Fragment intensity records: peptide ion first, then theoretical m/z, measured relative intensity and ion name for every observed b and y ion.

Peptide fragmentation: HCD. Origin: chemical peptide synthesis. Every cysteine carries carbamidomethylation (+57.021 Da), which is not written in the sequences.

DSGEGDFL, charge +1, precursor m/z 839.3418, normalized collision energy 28
203.07 / 18 b2+
260.09 / 15 b3+
279.17 / 37 y2+
389.13 / 54 b4+
446.15 / 33 b5+
451.22 / 13 y4+
561.18 / 100 b6+
637.28 / 25 y6+
708.25 / 30 b7+

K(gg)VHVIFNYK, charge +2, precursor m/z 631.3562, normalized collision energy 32
147.11 / 100 y1+
310.18 / 32 y2+
342.21 / 26 b2+
424.22 / 18 y3+
460.75 / 44 y7++
479.27 / 32 b3+
571.29 / 38 y4+
578.34 / 41 b4+
684.37 / 38 y5+
691.42 / 56 b5+
783.44 / 58 y6+
838.49 / 26 b6+
920.50 / 96 y7+
952.54 / 66 b7+
1115.60 / 37 b8+

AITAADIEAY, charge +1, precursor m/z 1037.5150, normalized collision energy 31
182.08 / 8 y1+
185.13 / 18 b2+
253.12 / 6 y2+
286.18 / 33 b3+
357.21 / 31 b4+
428.25 / 27 b5+
543.28 / 100 b6+
656.36 / 22 b7+
785.40 / 8 b8+